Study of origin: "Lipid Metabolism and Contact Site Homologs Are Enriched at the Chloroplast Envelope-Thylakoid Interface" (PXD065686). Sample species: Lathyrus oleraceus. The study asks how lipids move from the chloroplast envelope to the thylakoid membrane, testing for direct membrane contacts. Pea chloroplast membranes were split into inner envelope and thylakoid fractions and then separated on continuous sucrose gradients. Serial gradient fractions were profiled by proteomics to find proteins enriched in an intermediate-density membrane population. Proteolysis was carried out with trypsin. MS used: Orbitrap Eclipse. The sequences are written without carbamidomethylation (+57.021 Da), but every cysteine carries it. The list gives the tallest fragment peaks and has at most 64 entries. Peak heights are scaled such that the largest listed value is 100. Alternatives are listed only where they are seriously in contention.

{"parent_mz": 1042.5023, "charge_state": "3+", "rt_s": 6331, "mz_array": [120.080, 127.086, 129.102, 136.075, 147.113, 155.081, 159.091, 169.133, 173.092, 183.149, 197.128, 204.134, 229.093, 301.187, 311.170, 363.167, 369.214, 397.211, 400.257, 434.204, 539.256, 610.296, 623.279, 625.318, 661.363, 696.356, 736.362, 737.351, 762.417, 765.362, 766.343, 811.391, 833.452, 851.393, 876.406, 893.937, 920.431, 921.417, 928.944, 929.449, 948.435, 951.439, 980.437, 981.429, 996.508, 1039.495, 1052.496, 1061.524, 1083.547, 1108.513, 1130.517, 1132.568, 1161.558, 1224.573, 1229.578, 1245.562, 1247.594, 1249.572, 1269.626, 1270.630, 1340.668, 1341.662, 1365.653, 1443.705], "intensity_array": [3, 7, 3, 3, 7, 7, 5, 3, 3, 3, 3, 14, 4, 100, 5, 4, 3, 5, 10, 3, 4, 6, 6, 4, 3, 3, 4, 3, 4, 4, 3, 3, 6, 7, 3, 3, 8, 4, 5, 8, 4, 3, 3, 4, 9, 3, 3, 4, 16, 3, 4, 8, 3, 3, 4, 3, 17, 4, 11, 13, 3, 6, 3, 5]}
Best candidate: GPLEN(+0.98)LADHLADPVNNNAWSYATNFVPGK - strong
PTMs: deamidation on N5
Chemical formula: C140H205N37O45
Error: -1.3 ppm
Matched intensity: 80%
Order not fixed by the main ion series: G1-P2, L3-E4, N5-L6, P13-V14, N24-F25
Fragment annotation: 120.080 [immonium F], 127.086 [a2], 129.102 [y1-H2O], 136.075 [immonium Y], 147.113 [y1], 155.081 [b2], 159.091 [immonium W], 169.133 [int PV-CO], 173.092 [int AT], 197.128 [int PV], 204.134 [y2], 229.093 [int NN], 301.187 [y3], 311.170 [int PVN], 363.167 [int TNF], 369.214 [a4], 397.211 [b4], 400.257 [y4], 434.204 [int ATNF], 539.256 [int PVNNN], 610.296 [int PVNNNA], 625.318 [b6], 661.363 [y6], 696.356 [b7], 762.417 [y7], 811.391 [b8], 833.452 [y8], 920.431 [b18-NH3++], 928.944 [b18++], 929.449 [b18++ iso1], 948.435 [b9], 996.508 [y9], 1061.524 [b10], 1083.547 [y10], 1132.568 [b11], 1224.573 [b23-NH3++], 1229.578 [b12-H2O], 1247.594 [b12], 1269.626 [y11], 1270.630 [y11 iso1], 1340.668 [y12], 1443.705 [b14]